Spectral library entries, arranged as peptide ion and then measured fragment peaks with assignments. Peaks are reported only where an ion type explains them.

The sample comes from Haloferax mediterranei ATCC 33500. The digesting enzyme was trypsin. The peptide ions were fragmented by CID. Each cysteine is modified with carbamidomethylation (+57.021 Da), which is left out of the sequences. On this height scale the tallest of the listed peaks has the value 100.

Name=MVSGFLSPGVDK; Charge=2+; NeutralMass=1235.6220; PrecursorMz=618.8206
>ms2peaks
	203.121 ... 100 <a2>
	231.117 ... 49 <b2>
	1006.530 ... 48 <y10>
	515.282 ... 31 <y5>
	104.053 ... 30 <immonium M>
	602.311 ... 24 <y6>
	919.490 ... 18 <y9>
	262.142 ... 16 <y2>
	86.094 ... 14 <immonium L/I>
	715.405 ... 12 <y7>
	72.081 ... 11 <immonium V>
	292.131 ... 11 <int SGF>
	862.482 ... 10 <y8>
	120.079 ... 9 <immonium F>
	375.170 ... 8 <b4>
	1105.588 ... 8 <y11>
	522.235 ... 8 <b5>
	609.803 ... 7 <precursor-H2O++>
	405.214 ... 6 <int SGFL>
	70.064 ... 6 <immonium P>
	84.080 ... 5 <immonium K-NH3>
Reliability: 99%

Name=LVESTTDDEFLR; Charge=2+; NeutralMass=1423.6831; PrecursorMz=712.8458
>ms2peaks
	213.157 ... 100 <b2>
	185.162 ... 72 <a2>
	1212.530 ... 39 <y10>
	1083.494 ... 35 <y9>
	86.095 ... 33 <immonium L/I>
	342.198 ... 20 <b3>
	895.423 ... 19 <y7>
	606.767 ... 14 <y10++>
	679.332 ... 12 <y5>
	877.395 ... 10 <y7-H2O>
	1137.499 ... 10 <b10>
	175.121 ... 7 <y1>
	498.726 ... 7 <y8++>
	996.450 ... 6 <y8>
	1194.508 ... 6 <y10-H2O>
	324.183 ... 5 <b3-H2O>
	794.365 ... 5 <y6>
Reliability: 99%

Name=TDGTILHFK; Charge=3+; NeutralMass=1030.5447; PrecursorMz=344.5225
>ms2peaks
	74.059 ... 100 <y1++>
	465.755 ... 59 <y8++>
	408.237 ... 57 <y7++>
	86.096 ... 41 <immonium L/I>
	544.320 ... 28 <y4>
	189.088 ... 24 <a2>
	329.205 ... 21 <y5++>
	657.405 ... 19 <y5>
	110.068 ... 15 <immonium H>
	338.516 ... 15 <precursor-H2O+++>
	431.242 ... 15 <y3>
	456.753 ... 13 <y8-H2O++>
	159.074 ... 11 <int GT>
	294.176 ... 9 <y2>
	251.147 ... 9 <int LH>
	131.082 ... 9 <int GT-CO>
	217.085 ... 8 <b2>
	457.237 ... 7 <y8-NH3++>
	370.728 ... 6 <y6-H2O++>
	399.234 ... 6 <y7-H2O++>
	130.086 ... 5 <y1-NH3>
	147.112 ... 5 <y1>
	199.070 ... 4 <b2-H2O>
	815.465 ... 4 <y7>
	371.223 ... 3 <y6-NH3++>
Reliability: 99%